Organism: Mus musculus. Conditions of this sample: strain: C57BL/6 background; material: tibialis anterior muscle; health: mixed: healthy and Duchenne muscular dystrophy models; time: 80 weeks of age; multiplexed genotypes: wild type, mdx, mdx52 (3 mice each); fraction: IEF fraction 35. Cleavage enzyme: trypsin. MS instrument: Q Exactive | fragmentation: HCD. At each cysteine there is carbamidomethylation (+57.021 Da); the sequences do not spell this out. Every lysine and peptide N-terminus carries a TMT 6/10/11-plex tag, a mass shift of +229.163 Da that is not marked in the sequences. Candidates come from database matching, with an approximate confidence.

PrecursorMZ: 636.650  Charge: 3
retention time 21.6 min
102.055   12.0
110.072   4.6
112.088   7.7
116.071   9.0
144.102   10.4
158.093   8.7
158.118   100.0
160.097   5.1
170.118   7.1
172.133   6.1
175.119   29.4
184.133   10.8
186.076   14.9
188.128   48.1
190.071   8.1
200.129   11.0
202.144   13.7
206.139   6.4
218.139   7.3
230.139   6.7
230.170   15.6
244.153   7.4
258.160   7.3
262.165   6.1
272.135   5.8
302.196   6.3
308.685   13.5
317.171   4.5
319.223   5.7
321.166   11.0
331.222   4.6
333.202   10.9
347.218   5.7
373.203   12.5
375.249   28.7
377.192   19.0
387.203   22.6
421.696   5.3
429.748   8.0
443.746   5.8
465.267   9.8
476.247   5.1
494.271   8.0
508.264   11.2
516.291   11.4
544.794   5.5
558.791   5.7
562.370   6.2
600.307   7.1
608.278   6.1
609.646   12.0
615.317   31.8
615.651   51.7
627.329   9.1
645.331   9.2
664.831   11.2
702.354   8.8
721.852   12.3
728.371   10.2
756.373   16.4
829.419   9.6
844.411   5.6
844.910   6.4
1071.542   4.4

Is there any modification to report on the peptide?
Yep: oxidation on M8.

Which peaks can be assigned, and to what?
y1 +R 175.12
y4 +NLN 516.29
y5 +E 645.33
b2 2+ +ER 258.16
b4 2+ +EE 387.20
b5 2+ +I 443.75
b6 2+ +E 508.26
b7 2+ +T 558.79
y1-NH3 158.09
y2-NH3 272.14
y6-CH4SO 728.37
y7-CH4SO 829.42
y9-CH4SO 1071.54
b3-NH3 627.33
b4-NH3 756.37
a1 331.22
prec-CH4SO 3+ 615.32
Imm-E 102.06
Imm-R-NH3 112.09
whole tag 230.17
prec-CH4SO 3+ 13C 615.65

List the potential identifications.
EREEIETM(+15.99)ENLNR (99%)

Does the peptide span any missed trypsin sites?
Uncut after R2; total 1.